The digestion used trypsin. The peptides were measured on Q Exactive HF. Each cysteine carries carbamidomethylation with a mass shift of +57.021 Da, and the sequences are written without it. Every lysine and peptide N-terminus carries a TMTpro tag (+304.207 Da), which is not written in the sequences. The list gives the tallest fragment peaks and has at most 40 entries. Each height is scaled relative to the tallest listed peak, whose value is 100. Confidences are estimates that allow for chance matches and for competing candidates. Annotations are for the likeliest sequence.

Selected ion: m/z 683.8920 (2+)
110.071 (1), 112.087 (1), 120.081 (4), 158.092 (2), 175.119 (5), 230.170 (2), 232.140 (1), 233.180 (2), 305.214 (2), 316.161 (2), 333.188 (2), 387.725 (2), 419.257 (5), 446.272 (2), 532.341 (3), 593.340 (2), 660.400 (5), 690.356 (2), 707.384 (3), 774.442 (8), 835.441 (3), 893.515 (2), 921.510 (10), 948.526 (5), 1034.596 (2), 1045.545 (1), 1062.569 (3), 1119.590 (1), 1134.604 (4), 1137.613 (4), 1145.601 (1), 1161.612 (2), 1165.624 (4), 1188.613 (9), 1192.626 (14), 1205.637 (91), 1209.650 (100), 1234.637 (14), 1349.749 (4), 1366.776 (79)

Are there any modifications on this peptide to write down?
Nope.

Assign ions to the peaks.
112.087 (imm(R-NH3)) | 120.081 (imm(F)) | 158.092 (y1-NH3+) | 175.119 (y1+) | 232.140 (y2+) | 305.214 (intact tag) | 316.161 (y3-NH3+) | 333.188 (y3+) | 419.257 (b1+) | 446.272 (y4+) | 532.341 (b2+) | 593.340 (y5+) | 660.400 (b3+) | 690.356 (y6-NH3+) | 707.384 (y6+) | 774.442 (b4+) | 835.441 (y7+) | 893.515 (a5+) | 921.510 (b5+) | 948.526 (y8+) | 1034.596 (b6+) | 1366.776 (precursor+)

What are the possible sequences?
NLQNFITGR
Posterior probability: 0.99

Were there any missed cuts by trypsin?
No site was missed.

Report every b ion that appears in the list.
b1, b2, b3, b4, b5 and b6.